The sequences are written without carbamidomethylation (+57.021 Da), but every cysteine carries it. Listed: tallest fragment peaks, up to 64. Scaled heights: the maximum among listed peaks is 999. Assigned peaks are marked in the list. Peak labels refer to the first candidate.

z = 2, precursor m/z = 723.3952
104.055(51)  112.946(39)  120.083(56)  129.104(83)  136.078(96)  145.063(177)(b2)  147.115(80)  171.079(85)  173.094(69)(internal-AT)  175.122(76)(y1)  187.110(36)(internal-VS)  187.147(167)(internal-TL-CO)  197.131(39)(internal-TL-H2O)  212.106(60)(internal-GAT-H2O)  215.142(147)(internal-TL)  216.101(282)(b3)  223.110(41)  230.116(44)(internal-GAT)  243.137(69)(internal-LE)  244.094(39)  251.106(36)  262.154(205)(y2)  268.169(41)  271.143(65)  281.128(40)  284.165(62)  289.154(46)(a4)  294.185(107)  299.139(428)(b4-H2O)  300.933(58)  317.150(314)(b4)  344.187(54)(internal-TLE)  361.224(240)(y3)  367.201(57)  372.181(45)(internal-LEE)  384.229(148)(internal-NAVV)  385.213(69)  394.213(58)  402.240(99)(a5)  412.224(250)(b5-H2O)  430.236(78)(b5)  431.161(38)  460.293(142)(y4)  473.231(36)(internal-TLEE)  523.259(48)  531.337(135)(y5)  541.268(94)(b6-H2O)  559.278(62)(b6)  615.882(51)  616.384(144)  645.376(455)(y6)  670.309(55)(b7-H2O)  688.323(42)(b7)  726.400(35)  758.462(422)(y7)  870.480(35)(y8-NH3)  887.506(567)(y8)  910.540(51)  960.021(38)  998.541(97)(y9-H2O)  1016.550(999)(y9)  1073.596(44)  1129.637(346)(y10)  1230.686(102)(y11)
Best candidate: SGATLEEINAVVSR
Conf.: near certain
Modifications: none
Theoretical neutral mass: 1444.7522 Da
Explained intensity: 81%
Cleavages seen: 12 of 13
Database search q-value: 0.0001
Measured neutral mass: 1444.776 Da

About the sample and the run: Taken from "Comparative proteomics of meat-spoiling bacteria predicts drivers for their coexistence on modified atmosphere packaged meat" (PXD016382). The sample: material: bacterial cells; medium: meat simulation medium; time: exponential growth phase. Proteins were cut into peptides with trypsin. The spectra come from Q Exactive HF-X, and fragmentation was by HCD.